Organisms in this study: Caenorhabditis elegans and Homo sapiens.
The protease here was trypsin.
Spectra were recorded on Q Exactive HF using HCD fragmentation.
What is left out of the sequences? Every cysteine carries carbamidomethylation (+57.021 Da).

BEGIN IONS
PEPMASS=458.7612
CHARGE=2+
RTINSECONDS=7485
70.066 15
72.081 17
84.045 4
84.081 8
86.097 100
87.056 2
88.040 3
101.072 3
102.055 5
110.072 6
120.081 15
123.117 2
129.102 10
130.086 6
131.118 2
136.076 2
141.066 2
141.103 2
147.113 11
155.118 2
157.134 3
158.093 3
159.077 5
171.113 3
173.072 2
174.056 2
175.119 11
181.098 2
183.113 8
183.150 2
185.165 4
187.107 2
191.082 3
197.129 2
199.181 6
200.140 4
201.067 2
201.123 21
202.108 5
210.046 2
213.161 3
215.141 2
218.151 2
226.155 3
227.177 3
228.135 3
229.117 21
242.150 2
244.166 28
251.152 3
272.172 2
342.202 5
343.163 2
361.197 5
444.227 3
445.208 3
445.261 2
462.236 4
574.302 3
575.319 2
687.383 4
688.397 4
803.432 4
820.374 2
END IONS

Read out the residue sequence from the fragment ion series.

The neutral mass is 915.508 Da for the 2+ precursor at m/z 458.7612.

The y ions, taken from the C-terminus, build up from water plus a proton (19.018):
y1 147.113: +128.095 = K
y2 244.166: +97.053 = P
y(n) 462.236: +218.070 = a gap that may be A + M(+15.99), or M + S (this step gives no order)
y(n) 575.319: +113.083 = L/I
y(n) 688.397: +113.078 = L/I
y(n) 803.432: +115.035 = D
Taking the last y ion from MH+ leaves 113.08 = L/I

The b ladder begins at 1.007 (a proton) and is read from the N-terminus:
b2 229.117: +228.110 = a gap that may be D + L/I, or E + V, or M + P (this step gives no order)
b3 342.202: +113.085 = L/I

That gives LDLL<218.070>PK; these steps do not settle the rest. Mass does not tell L from I, so L stands for either.

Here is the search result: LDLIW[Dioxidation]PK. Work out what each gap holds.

218.070 Da is W[Dioxidation], whose residues add up to 218.069.
The peptide's calculated mass is 915.507 Da.

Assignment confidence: probable
Peak annotations:
86.097: imm(L/I)
244.166: y2+
201.123: a2+
229.117: b2+
70.066: imm(P)
147.113: y1+
129.102: y1-H2O+
84.081: imm(K-NH3)
199.181: int. LI-CO
130.086: y1-NH3+
342.202: b3+
803.432: y6+
688.397: y5+
462.236: y3+
445.208: y3-NH3+
444.227: y3-H2O+
227.177: int. LI
226.155: y2-H2O+
88.040: imm(D)
575.319: y4+